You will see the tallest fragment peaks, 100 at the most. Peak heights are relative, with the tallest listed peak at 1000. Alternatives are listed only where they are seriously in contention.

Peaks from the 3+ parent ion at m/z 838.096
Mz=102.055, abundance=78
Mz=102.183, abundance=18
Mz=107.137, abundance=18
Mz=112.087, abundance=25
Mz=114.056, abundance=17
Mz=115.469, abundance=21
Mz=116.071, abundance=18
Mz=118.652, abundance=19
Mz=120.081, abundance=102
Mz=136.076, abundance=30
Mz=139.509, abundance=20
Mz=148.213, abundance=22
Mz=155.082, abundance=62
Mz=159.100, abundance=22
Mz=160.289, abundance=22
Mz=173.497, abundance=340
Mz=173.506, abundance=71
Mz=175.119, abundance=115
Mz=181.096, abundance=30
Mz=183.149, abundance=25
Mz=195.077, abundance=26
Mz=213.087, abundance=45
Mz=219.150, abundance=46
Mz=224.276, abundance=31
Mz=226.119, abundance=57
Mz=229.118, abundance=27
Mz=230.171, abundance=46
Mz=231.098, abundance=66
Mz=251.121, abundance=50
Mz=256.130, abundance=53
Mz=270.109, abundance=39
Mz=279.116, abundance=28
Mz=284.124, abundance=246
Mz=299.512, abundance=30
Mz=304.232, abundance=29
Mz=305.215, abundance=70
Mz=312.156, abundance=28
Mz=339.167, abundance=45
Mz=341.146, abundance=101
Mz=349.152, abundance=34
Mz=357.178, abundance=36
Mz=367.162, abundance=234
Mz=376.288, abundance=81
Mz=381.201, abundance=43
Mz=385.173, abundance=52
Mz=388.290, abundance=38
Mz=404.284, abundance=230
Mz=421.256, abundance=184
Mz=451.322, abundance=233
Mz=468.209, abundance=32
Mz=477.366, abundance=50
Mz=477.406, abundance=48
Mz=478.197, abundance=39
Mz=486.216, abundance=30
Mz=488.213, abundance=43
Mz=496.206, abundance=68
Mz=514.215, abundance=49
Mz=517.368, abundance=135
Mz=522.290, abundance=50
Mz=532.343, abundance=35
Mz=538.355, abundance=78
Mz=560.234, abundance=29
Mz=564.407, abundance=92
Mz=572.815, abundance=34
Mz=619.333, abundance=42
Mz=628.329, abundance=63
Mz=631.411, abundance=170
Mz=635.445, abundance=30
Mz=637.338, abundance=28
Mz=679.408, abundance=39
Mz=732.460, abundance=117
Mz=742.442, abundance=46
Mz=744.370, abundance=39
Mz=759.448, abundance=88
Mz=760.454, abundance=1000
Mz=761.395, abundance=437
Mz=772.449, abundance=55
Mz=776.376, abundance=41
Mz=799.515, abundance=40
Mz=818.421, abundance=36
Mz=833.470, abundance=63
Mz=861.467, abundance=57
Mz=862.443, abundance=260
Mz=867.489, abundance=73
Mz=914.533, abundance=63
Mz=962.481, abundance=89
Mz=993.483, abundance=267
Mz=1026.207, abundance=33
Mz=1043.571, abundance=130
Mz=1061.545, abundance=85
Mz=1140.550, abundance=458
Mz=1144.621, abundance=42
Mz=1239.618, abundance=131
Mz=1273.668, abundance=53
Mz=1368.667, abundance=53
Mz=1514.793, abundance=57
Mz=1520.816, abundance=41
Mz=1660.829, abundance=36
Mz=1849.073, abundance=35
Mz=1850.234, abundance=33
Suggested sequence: (tmtpro)-VINEPGETEVFMTPQDFVR
Estimated probability: 0.99
Mods: a TMTpro tag on the N-terminus
Molecular formula: C106[13C]7H175N25[15N]2O35S
Theoretical neutral mass: 2511.2640 Da
Explained intensity: 62%
Backbone bonds with an ion: 14 of 18
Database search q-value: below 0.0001
Taxon: Mus musculus
Measured neutral mass: 2511.266 Da
Assignments:
- y1, 175.12
- y3, 421.26
- y6, 761.40
- y6^2, 381.20
- y7, 862.44
- y8, 993.48
- y9, 1140.55
- y10, 1239.62
- y11, 1368.67
- b1, 404.28
- b2, 517.37
- b3, 631.41
- b4, 760.45
- b6, 914.53
- b7, 1043.57
- b8, 1144.62
- b9, 1273.67
- y6-NH3, 744.37
- b4-H2O, 742.44
- a1, 376.29
- a4, 732.46
- internal PG, 155.08
- internal ET-H2O, 213.09
- internal PQ, 226.12
- internal EV, 229.12
- internal ET, 231.10
- internal FM-CO, 251.12
- internal FM, 279.12
- internal EPG, 284.12
- internal INE-H2O, 339.17
- internal NEP, 341.15
- internal INE, 357.18
- internal PGET, 385.17
- internal PQDF, 488.21
- internal PGETE, 514.22
- imm. E, 102.06
- imm. R-NH3, 112.09
- imm. F, 120.08
- cleaved tag, 305.22

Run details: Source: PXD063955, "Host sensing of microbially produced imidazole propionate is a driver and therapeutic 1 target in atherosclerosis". The sample was prepared from Mus musculus. Protein cleavage by trypsin. Run on Orbitrap Fusion, fragmented with HCD.